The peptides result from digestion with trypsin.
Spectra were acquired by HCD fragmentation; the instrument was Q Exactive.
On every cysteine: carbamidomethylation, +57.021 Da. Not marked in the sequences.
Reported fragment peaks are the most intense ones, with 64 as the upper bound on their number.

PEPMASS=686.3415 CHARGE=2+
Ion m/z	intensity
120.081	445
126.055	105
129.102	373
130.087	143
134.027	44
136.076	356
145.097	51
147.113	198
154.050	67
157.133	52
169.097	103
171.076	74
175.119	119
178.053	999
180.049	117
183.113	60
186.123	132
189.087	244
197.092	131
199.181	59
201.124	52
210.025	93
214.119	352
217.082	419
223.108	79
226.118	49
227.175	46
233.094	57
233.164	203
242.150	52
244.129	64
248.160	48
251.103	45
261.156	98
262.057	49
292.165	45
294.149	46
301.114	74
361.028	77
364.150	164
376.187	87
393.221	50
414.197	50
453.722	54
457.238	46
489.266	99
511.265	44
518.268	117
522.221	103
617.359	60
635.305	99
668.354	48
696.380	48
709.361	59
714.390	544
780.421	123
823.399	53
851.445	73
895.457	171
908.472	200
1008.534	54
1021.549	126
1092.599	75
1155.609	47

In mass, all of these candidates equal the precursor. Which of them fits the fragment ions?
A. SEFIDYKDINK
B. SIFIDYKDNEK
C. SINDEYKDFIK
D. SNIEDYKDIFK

Answer: A
Matched ions (b and y): 10 for A, 2 for B, 2 for C and 1 for D.

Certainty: almost certain
Marked peaks:
* 120.081 = imm. F
* 217.082 = b2
* 129.102 = y1-H2O
* 136.076 = imm. Y
* 189.087 = a2
* 147.113 = y1
* 895.457 = y7
* 364.150 = b3
* 130.087 = y1-NH3
* 780.421 = y6
* 522.221 = int. DYKD
* 489.266 = y4
* 261.156 = y2
* 376.187 = int. FID
* 244.129 = y2-NH3
* 617.359 = y5
* 1008.534 = y8
* 1155.609 = y9